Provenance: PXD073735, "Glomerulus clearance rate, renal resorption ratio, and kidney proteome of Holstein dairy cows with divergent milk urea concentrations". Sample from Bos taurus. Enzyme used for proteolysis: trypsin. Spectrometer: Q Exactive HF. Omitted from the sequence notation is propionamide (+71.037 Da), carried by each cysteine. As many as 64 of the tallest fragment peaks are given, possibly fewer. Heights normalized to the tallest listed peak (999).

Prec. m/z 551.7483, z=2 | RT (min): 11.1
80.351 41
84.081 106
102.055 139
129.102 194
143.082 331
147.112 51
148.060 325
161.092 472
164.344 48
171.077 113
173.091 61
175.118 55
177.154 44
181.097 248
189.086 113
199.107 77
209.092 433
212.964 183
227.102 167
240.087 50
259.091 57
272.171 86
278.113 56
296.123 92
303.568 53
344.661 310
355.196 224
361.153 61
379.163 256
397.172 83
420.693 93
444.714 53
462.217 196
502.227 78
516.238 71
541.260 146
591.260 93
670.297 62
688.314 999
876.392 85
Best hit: EPSTPEKGEE, very strong
Modifications: none | Theoretical neutral mass: 1101.4826 Da | Mass error: -0.5 ppm | Cleavages seen: 5 of 9 | Taxon: Bos taurus | Precursor neutral mass: 1101.482 Da | Residues the ladder does not order: E1-P2, S3-T4, K7-E9
Explained peaks:
80.351 41 unassigned
84.081 106 immonium K-17
102.055 139 a1
129.102 194 unassigned
143.082 331 unassigned
147.112 51 unassigned
148.060 325 y1
161.092 472 internal ST-28
164.344 48 unassigned
171.077 113 internal ST-18
173.091 61 unassigned
175.118 55 unassigned
177.154 44 unassigned
181.097 248 unassigned
189.086 113 internal ST
199.107 77 a2
209.092 433 b2-18
212.964 183 unassigned
227.102 167 b2
240.087 50 unassigned
259.091 57 y2-18
272.171 86 unassigned
278.113 56 unassigned
296.123 92 b3-18
303.568 53 unassigned
344.661 310 y6^2
355.196 224 internal PEK
361.153 61 unassigned
379.163 256 unassigned
397.172 83 b4-18
420.693 93 unassigned
444.714 53 unassigned
462.217 196 y4
502.227 78 unassigned
516.238 71 unassigned
541.260 146 internal PEKGE
591.260 93 y5
670.297 62 y6-18
688.314 999 y6
876.392 85 y8